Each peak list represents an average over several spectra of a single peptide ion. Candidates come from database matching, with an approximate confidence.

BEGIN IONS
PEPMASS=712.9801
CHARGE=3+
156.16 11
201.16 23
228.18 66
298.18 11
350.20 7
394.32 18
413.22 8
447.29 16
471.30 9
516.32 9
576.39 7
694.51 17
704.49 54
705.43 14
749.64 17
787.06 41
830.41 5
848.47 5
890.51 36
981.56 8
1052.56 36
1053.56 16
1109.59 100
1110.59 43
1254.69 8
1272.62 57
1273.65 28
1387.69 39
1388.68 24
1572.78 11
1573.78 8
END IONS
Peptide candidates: {"NLSSYGQDYGYGQYEQHK": 0.90}
PTMs: none
Calculated monoisotopic mass: 2135.9185 Da
Backbone bonds with an ion: 7 of 17
Residues whose order the peaks leave open: N1-L2, S3-Y5, G6-Q7, Y11-Q13, Y14-K18
Peaks accounted for:
704.49: y(5)
1052.56: y(8)
1109.59: y(9)
1272.62: y(10)
1387.69: y(11)
694.51: y(11)^2
1572.78: y(13)
787.06: y(13)^2
228.18: b(2)
394.32: y(3)-H2O
1254.69: y(10)-H2O
749.64: y(12)-H2O^2
298.18: b(3)-NH3
848.47: b(8)-NH3
705.43: y(5) iso1
1053.56: y(8) iso1
1110.59: y(9) iso1
1273.65: y(10) iso1
1388.68: y(11) iso1
1573.78: y(13) iso1

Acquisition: This one is from Zea mays. The technique used to fragment the peptides was HCD. Low-resolution MS/MS; allow 0.5 m/z on fragment masses.